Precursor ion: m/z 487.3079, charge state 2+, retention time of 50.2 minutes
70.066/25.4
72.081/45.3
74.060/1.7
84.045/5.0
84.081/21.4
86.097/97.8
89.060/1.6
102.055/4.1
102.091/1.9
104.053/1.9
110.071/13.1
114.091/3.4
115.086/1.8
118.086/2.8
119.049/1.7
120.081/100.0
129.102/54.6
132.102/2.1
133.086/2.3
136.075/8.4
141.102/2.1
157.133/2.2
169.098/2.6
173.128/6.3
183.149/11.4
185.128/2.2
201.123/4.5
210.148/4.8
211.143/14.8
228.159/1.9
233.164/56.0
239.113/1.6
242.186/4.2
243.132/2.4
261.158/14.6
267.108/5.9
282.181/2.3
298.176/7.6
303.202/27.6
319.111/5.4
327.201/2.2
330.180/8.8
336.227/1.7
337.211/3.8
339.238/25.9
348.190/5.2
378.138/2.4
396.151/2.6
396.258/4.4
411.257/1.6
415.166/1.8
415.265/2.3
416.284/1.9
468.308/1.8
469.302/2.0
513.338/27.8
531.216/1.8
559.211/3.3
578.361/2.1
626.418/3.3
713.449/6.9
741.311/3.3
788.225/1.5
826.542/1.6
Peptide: FLSLPLKGV (near certain)
Modifications: none; Matched intensity: 76%; Backbone bonds with an ion: 7 of 8; Source protein: Dynein axonemal assembly factor 4 (DNAAF4, Q8WXU2)
Annotation: 120.081: imm. F, 86.097: imm. L/I, 233.164: a2, 72.081: imm. V, 513.338: y5, 303.202: y3, 339.238: internal PLK, 70.066: imm. P, 84.081: imm. K-NH3, 211.143: internal LP, 261.158: b2, 183.149: internal LP-CO, 330.180: b3-H2O, 298.176: internal SLP, 713.449: y7, 173.128: internal LS-CO, 348.190: b3, 201.123: internal LS, 396.258: internal PLKG, 242.186: internal LK, 626.418: y6, 118.086: y1, 416.284: y4, 411.257: internal LSLP, 826.542: y8

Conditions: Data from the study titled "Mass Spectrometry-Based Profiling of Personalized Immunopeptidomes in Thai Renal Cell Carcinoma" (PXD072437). Species: Homo sapiens. Experimental condition: material: kidney tumour tissue; clinical group: renal cell carcinoma; extract: HLA class I immunopeptides (W6/32 immunoprecipitation); fraction: 7. The peptides were analyzed without enzymatic digestion. These spectra were measured on Q Exactive HF.